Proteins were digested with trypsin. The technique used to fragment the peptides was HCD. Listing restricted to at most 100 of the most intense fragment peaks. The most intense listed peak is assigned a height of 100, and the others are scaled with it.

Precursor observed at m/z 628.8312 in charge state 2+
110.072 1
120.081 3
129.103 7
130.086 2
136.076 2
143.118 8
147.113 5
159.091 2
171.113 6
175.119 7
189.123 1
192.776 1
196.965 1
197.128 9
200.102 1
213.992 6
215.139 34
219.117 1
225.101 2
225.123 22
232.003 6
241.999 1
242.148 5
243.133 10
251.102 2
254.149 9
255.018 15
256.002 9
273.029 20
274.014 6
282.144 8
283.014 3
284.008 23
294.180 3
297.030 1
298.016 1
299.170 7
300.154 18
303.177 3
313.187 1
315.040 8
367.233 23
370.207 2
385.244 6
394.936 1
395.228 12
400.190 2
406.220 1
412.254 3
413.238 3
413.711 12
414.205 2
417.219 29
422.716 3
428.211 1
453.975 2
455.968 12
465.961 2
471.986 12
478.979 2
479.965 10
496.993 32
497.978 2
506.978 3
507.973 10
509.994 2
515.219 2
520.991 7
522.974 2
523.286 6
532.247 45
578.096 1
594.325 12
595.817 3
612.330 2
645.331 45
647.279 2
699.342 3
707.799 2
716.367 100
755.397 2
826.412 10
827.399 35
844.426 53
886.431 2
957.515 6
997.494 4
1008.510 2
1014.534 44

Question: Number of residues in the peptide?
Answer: A total of 11 residues.

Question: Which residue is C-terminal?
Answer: Arginine, written R.

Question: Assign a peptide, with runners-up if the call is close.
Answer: ELGLQAIDNQR [99%]

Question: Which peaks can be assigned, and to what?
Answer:
m/z 143.118: int LG-CO
m/z 171.113: int LG
m/z 175.119: y1
m/z 200.102: int QA
m/z 215.139: a2
m/z 225.123: b2-H2O
m/z 242.148: int LQ
m/z 243.133: b2
m/z 282.144: b3-H2O
m/z 299.170: int GLQ
m/z 300.154: b3
m/z 303.177: y2
m/z 313.187: int LQA
m/z 370.207: int GLQA
m/z 385.244: a4
m/z 395.228: b4-H2O
m/z 400.190: y3-NH3
m/z 412.254: int LGLQ
m/z 413.238: b4
m/z 413.711: y7-H2O²⁺
m/z 414.205: y7-NH3²⁺
m/z 417.219: y3
m/z 422.716: y7²⁺
m/z 428.211: int QAID
m/z 515.219: y4-NH3
m/z 523.286: b5-H2O
m/z 532.247: y4
m/z 594.325: b6-H2O
m/z 612.330: b6
m/z 645.331: y5
m/z 699.342: y6-NH3
m/z 716.367: y6
m/z 826.412: y7-H2O
m/z 827.399: y7-NH3
m/z 844.426: y7
m/z 957.515: y8
m/z 1014.534: y9

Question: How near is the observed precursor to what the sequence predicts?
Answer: theoretical_mz=628.8333; error=-3.4 ppm.

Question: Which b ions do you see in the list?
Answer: b2, b3, b4 and b6.

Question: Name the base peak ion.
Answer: Identity of m/z 716.367: y6 - the last 6 residues (AIDNQR), charge 1+.